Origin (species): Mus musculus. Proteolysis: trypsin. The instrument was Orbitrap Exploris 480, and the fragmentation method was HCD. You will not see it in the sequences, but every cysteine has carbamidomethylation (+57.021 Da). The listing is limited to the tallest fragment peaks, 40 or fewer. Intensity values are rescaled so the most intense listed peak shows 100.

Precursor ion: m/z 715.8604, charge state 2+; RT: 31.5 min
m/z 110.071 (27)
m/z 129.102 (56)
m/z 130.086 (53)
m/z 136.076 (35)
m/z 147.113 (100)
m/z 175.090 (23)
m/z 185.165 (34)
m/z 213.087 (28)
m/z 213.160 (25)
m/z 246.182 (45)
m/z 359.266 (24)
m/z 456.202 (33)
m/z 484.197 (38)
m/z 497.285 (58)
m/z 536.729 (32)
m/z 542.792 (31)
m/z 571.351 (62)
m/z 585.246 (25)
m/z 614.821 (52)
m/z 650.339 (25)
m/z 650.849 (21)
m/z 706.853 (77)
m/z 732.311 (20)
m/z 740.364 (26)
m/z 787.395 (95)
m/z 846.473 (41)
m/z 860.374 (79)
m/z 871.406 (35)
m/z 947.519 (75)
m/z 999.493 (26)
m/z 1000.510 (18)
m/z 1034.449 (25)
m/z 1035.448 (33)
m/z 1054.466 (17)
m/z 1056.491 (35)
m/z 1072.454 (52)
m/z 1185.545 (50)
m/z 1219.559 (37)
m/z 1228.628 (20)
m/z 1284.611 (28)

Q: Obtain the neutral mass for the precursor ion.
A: In daltons, 1429.706, from (m/z − 1.00728) × 2.

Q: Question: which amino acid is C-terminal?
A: Lysine, written K.

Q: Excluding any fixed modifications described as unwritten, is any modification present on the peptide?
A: The answer is no.

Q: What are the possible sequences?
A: MASGHTFQPDLVK
Confidence: 99%

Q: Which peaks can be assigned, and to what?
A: {"110.071": "imm(H)", "129.102": "y1-18", "130.086": "y1-17", "147.113": "y1", "175.090": "a2", "185.165": "internal LV-28", "213.087": "internal PD", "213.160": "internal LV", "246.182": "y2", "359.266": "y3", "456.202": "a5", "484.197": "b5", "536.729": "b10^2", "542.792": "y9^2", "571.351": "y5", "585.246": "b6", "614.821": "y11^2", "650.339": "y12^2", "706.853": "parent-18^2", "732.311": "b7", "846.473": "y7", "860.374": "b8", "947.519": "y8", "1072.454": "b10", "1185.545": "b11", "1228.628": "y11", "1284.611": "b12"}

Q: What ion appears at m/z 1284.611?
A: The peak at m/z 1284.611 is the ion b12, which here means the first 12 residues (MASGHTFQPDLV), charge 1+.

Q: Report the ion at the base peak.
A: mz=147.113; ion=y1; description=the last residue (K), charge 1+